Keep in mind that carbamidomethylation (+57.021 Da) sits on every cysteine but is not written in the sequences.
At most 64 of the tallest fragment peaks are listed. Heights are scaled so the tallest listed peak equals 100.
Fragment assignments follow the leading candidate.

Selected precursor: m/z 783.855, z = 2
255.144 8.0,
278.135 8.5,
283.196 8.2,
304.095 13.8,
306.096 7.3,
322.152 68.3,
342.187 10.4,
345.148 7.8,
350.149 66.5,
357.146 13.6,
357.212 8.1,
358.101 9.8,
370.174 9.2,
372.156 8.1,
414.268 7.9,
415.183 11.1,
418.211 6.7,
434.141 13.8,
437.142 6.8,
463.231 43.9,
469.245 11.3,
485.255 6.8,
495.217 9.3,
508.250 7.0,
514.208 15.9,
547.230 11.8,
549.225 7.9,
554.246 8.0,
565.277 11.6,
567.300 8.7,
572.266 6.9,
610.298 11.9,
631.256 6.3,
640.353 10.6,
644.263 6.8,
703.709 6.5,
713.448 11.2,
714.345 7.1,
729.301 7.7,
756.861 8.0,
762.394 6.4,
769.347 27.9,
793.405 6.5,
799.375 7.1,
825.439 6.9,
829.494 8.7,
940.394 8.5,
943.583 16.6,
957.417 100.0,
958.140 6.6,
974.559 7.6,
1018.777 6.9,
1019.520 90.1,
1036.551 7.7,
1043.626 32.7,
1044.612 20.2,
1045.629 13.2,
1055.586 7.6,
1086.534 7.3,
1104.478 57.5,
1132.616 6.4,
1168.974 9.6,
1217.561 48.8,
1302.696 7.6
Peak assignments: 255.144 (y2), 370.174 (y3), 469.245 (y4), 769.347 (y7), 957.417 (y9), 1104.478 (y10), 1217.561 (y11), 350.149 (b2), 463.231 (b3), 610.298 (b4), 940.394 (y9-NH3), 322.152 (a2)
Possible peptides:
* WYLFGMGNEVDVH, 99%
Modified residues: none
Intensity explained: 45%
Taxon: Homo sapiens
Peptide ends: one end was not made by the enzyme
Order taken from the database: W1-Y2, G5-M6, G7-E9, V12-H13

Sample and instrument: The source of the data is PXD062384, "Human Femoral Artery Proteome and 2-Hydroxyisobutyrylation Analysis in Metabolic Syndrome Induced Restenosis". The sample was sourced from Homo sapiens. Tissue ground in liquid nitrogen, lysed in Triton X-100 buffer with protease inhibitors, acetone precipitated, trypsin digested, reduced and alkylated, desalted on Strata X SPE; Khib peptide enrichment for the modification analysis; timsTOF Pro LC-MS/MS. Protease: trypsin. Analysis was carried out on timsTOF Pro. The peak lists were processed by MaxQuant, which moves fragments of known charge to their 1+ m/z.